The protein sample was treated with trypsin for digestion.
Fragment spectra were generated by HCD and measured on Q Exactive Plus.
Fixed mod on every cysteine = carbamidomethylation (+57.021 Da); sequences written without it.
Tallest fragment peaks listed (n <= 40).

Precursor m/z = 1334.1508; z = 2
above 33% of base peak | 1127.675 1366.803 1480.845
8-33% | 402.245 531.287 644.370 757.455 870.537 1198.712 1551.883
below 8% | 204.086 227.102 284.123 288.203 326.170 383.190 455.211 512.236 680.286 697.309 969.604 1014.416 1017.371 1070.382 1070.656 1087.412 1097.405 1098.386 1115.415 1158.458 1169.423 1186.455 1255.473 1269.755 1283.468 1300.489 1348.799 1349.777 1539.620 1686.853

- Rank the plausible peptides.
  CVGPEVENACANPAAGTVILLENLR, 90%

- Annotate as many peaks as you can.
  - int PE, 227.102
- int GPE, 284.123
- y(2), 288.203
- int PEV, 326.170
- int VGPE, 383.190
- y(3), 402.245
- int PEVE, 455.211
- y(4), 531.287
- y(5), 644.370
- y(6), 757.455
- y(7), 870.537
- y(8), 969.604
- y(9), 1070.656
- y(10), 1127.675
- y(11), 1198.712
- y(12), 1269.755
- y(13)-H2O, 1348.799
- y(13)-NH3, 1349.777
- y(13), 1366.803
- y(14), 1480.845
- y(15), 1551.883

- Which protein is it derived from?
  Phosphoglycerate kinase 1 (Pgk1, P09411), residues 99 to 123.

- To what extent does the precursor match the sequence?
  Against the calculated m/z of 1334.1651, the error is -10.7 ppm.

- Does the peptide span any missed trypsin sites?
  No missed cleavages.

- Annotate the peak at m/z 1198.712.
  m/z: 1198.712 | Ion: y(11) | Description: the last 11 residues (AGTVILLENLR), charge 1+